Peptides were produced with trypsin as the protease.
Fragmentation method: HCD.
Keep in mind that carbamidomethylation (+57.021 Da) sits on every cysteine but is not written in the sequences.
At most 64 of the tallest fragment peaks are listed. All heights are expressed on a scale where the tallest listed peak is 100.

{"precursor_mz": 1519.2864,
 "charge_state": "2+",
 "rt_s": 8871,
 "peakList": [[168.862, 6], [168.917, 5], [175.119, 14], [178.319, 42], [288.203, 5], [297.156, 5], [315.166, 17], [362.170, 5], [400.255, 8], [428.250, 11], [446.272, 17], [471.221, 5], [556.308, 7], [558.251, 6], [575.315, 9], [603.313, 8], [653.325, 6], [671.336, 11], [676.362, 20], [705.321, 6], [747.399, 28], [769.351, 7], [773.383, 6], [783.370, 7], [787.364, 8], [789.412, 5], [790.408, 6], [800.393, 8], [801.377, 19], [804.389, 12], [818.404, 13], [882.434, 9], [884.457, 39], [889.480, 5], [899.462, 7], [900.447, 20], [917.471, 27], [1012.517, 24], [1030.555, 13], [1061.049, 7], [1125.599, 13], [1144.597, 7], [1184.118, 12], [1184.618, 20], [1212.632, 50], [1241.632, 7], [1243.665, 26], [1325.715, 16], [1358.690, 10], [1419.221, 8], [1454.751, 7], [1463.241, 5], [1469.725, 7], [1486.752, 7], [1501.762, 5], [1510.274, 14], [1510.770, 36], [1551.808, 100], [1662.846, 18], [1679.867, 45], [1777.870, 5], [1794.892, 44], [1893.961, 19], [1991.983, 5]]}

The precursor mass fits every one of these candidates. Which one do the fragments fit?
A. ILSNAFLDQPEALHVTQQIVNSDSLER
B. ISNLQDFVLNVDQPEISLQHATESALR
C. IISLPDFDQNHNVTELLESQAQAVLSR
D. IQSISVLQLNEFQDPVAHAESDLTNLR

ISNLQDFVLNVDQPEISLQHATESALR, listed as B. Match counts for b and y ions: 2 for A, 31 for B, 1 for C and 2 for D.

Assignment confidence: 0.99
Fragment annotation: y1 = 175.119, y2 = 288.203, b3-H2O = 297.156, b3 = 315.166, DFV internal = 362.170, a4 = 400.255, b4 = 428.250, y4 = 446.272, NLQD internal = 471.221, b5 = 556.308, y5 = 575.315, b6-H2O = 653.325, b6 = 671.336, y6 = 676.362, y7 = 747.399, a7 = 790.408, b7-H2O = 800.393, b7-NH3 = 801.377, b7 = 818.404, y8 = 884.457, a8 = 889.480, b8-H2O = 899.462, b8-NH3 = 900.447, b8 = 917.471, y9 = 1012.517, b9 = 1030.555, y19^2 = 1061.049, y10 = 1125.599, b10 = 1144.597, y21^2 = 1184.118, y21^2 13C = 1184.618, y11 = 1212.632, y22^2 = 1241.632, b11 = 1243.665, y12 = 1325.715, b12 = 1358.690, y25^2 = 1419.221, y13 = 1454.751, b13-NH3 = 1469.725, b13 = 1486.752, parent-H2O^2 = 1510.274, parent-NH3^2 = 1510.770, y14 = 1551.808, y15-NH3 = 1662.846, y15 = 1679.867, y16-NH3 = 1777.870, y16 = 1794.892, y17 = 1893.961